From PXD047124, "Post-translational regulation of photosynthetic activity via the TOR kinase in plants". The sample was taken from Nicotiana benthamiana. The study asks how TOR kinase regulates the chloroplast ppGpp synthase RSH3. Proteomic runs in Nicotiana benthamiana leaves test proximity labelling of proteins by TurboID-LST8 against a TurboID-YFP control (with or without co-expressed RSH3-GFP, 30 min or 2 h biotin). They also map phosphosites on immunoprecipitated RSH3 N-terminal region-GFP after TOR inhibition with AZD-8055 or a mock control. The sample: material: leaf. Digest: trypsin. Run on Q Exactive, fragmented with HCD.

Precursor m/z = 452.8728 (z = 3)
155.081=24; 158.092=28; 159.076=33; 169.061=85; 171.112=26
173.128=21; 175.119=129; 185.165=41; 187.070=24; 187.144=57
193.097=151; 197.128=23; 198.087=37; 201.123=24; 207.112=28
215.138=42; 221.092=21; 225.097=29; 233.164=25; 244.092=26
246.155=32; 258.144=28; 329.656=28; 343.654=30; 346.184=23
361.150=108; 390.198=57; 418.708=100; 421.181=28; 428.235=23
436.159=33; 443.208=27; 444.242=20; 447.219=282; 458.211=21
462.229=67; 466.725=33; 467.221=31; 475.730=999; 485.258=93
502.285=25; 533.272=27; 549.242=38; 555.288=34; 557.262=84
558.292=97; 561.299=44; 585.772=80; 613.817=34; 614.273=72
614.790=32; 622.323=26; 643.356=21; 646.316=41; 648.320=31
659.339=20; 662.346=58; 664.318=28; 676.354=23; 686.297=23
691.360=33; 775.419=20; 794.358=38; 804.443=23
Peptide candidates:
1. EGGYGGGGGYGGGRR	almost certain, 99%
Modifications: none | Elemental formula: C55H81N21O20 | Precursor error: -0.1 ppm | Intensity explained: 59% | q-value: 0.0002
Peak assignments: 158.09: y1-NH3, 159.08: a2, 169.06: b2-H2O, 175.12: y1, 187.07: b2, 193.10: internal GY-CO, 221.09: internal GY, 244.09: b3, 390.20: y8++, 418.71: y9++, 428.24: y4-NH3, 447.22: y10++, 467.22: y11-NH3++, 475.73: y11++, 485.26: y5-NH3, 502.29: y5, 557.26: y12++, 585.77: y13++, 648.32: y6-NH3